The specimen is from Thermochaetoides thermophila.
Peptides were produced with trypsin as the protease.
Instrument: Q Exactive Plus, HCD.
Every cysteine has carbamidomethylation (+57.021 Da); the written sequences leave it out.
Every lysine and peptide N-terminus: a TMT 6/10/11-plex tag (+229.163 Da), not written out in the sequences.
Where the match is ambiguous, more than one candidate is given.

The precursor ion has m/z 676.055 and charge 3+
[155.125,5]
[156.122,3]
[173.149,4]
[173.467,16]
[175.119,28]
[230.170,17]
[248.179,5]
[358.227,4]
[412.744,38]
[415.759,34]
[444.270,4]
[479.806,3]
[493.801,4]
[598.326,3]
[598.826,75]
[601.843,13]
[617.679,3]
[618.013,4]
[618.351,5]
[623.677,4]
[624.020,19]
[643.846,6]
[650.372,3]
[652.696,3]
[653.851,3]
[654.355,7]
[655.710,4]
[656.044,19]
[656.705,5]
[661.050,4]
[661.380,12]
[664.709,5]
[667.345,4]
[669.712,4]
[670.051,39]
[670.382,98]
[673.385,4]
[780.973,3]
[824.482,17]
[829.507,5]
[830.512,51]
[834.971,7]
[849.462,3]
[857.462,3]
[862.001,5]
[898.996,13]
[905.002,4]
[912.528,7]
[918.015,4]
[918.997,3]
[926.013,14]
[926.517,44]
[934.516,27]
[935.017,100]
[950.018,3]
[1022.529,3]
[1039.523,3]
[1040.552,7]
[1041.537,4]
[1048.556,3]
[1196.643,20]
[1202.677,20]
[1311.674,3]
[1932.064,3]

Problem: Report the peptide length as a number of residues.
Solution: The peptide has 11 residues.

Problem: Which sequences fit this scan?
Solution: QKDGVTDKYER
Probability correct: 99%
Not ruled out: none

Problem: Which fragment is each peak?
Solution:
- precursor-NH3^3+, 670.382
- y8^2+, 598.826
- b3, 830.512
- b10^2+, 926.517
- precursor-H2O^3+, 670.051
- y4^2+, 412.744
- b3^2+, 415.759
- y1, 175.119
- b7, 1202.677
- y8, 1196.643
- intact tag, 230.170
- y4, 824.482
- b7^2+, 601.843
- y10^2+, 834.971
- y6, 1040.552
- b9^2+, 862.001
- b5^2+, 493.801
- b1, 358.227
- b10-NH3^2+, 918.015
- b4^2+, 444.270
- int KYE, 650.372
- y9, 1311.674

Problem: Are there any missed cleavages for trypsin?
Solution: 2; cleavage was missed after K2 and K8.

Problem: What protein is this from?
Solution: Prohibitin-like protein (CTHT_0041710, G0SAB8, Chaetomium thermophilum), residues 408 to 418.

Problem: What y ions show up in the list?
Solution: y1, y4, y6, y8, y9 and y10.